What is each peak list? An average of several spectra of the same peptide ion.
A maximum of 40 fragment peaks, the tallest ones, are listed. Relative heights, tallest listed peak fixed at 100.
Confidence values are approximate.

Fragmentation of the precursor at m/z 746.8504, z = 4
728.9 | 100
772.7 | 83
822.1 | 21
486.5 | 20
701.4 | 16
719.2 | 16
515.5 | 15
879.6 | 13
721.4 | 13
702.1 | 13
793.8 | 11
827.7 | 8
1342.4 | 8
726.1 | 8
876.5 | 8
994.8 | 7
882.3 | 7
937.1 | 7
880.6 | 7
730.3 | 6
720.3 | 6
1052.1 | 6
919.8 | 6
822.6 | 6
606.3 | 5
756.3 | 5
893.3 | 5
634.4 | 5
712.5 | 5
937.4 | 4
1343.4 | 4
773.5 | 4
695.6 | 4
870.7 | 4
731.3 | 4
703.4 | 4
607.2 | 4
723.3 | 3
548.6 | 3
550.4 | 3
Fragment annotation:
550.4 y9(2+)
728.9 y12(2+)
486.5 y12(3+)
772.7 y13(2+)
515.5 y13(3+)
822.1 y14(2+)
879.6 y15(2+)
937.1 y16(2+)
1052.1 y18(2+)
793.8 y20(3+)
827.7 y21(3+)
876.5 y22(3+)
606.3 b5
719.2 b6
882.3 b7
1342.4 b11
721.4 b12(2+)
720.3 b6 iso1
1343.4 b11 iso1
Sequence: DLEFTIYDDDDVSPFLDGLEERPQR (99%)
Modified residues: none
Formula: C131H194N32O48
Theoretical neutral mass: 2983.3723 Da
Explained intensity: 75%
Backbone bonds with an ion: 11 of 24
From protein: Proteasome subunit alpha type-1 (Psma1, P18420)
Residues: 218-242
Species: Rattus norvegicus
Stretches of unproven order: D1-E3, P14-L16, D17-R25

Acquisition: In terms of species, the sample is from Rattus norvegicus. Fragmentation was carried out by CID. Low-resolution MS/MS; allow 0.5 m/z on fragment masses.